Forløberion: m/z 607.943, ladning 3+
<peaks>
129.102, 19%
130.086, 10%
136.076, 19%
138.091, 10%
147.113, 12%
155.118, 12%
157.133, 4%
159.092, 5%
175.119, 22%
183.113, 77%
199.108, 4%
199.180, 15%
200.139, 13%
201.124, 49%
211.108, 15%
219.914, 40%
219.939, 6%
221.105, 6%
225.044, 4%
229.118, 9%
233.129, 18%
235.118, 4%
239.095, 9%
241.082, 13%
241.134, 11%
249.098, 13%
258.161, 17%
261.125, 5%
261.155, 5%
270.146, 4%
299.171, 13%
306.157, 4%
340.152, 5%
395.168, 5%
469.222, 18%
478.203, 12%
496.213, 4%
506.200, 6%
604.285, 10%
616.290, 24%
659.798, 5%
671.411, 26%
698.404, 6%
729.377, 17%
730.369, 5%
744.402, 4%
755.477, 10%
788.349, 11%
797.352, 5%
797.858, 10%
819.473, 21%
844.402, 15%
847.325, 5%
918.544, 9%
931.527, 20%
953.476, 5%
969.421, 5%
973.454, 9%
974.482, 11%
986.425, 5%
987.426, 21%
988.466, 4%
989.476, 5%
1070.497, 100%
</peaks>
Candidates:
- EVEEQHPEDLFYMR (confidence 99%)
Modifications: none
Theoretical neutral mass: 1820.8039 Da
Intensity explained: 39%
Backbone bonds with an ion: 10 of 13
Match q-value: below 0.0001
Organism: Drosophila melanogaster
Stretches of unproven order: E1-V2, E3-Q5
Annotation: [(175.119, "y1"), (306.157, "y2"), (469.222, "y3"), (235.118, "y3^2+"), (616.290, "y4"), (729.377, "y5"), (844.402, "y6"), (973.454, "y7"), (1070.497, "y8"), (604.285, "y9^2+"), (797.352, "y12^2+"), (229.118, "b2"), (659.798, "y10-17^2+"), (788.349, "y12-18^2+"), (211.108, "b2-18"), (340.152, "b3-18"), (201.124, "a2"), (395.168, "int(EQH)"), (136.076, "Y immonium")]

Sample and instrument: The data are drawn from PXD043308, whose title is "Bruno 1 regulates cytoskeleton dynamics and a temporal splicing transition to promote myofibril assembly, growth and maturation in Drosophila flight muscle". This one is from Drosophila melanogaster. Digest: trypsin. MS/MS on Q Exactive HF, fragmentation by HCD.